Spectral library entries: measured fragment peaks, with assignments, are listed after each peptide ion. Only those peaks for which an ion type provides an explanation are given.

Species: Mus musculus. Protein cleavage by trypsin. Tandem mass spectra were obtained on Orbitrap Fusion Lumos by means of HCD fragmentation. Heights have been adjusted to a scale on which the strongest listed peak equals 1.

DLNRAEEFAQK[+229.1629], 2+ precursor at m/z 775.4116
201.1234   0.269 = a2
229.1182   0.101 = b2
230.1701   0.533 = whole tag
343.1614   0.052 = b3
376.2759   0.438 = y1
471.2675   0.056 = a4
482.2359   0.097 = b4-NH3
487.3081   0.058 = y2-NH3
499.2625   0.173 = b4
504.3347   0.266 = y2
553.2731   0.091 = b5-NH3
575.3715   0.357 = y3
595.8221   0.081 = y8-NH3²⁺
604.3356   0.083 = y8²⁺
652.8437   0.092 = y9-NH3²⁺
661.3574   0.061 = y9²⁺
671.3471   0.097 = a6
682.3149   0.072 = b6-NH3
699.3421   0.189 = b6
709.3858   0.054 = y10-NH3²⁺
717.8989   1.000 = y10²⁺
722.4398   0.435 = y4
766.4080   0.090 = p-H2O²⁺
766.8990   0.266 = p-NH3²⁺
800.3900   0.112 = a7
811.3583   0.079 = b7-NH3
828.3843   0.276 = b7
833.4711   0.067 = y5-H2O
851.4819   0.355 = y5
947.4575   0.053 = a8
962.5135   0.067 = y6-H2O
975.4530   0.098 = b8
980.5242   0.311 = y6
1018.4955   0.098 = a9
1046.4897   0.127 = b9
1051.5613   0.410 = y7
1146.5533   0.175 = a10
1174.5481   0.189 = b10
1190.6353   0.093 = y8-NH3
Match probability: 0.99

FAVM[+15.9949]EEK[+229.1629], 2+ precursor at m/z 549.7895
120.0808   0.388 = Imm-F
143.1178   0.062 = internal-AV-CO
171.1128   0.043 = internal-AV
191.1179   0.419 = a2
219.1128   0.606 = b2
230.1702   0.284 = whole tag
247.1111   0.081 = internal-VM[+15.9949]
249.0902   0.040 = internal-M[+15.9949]E-CO
277.0853   0.095 = internal-M[+15.9949]E
318.1814   0.100 = b3
359.2030   0.206 = y4-CH4SO²⁺
376.2759   0.554 = y1
382.6889   0.061 = y4-NH3²⁺
391.2021   0.105 = y4²⁺
487.3079   0.100 = y2-H2O
505.3185   0.638 = y2
616.3505   0.247 = y3-H2O
634.3609   1.000 = y3
717.3980   0.875 = y4-CH4SO
781.3960   0.232 = y4
816.4660   0.239 = y5-CH4SO
887.5028   0.055 = y6-CH4SO
Match probability: 0.99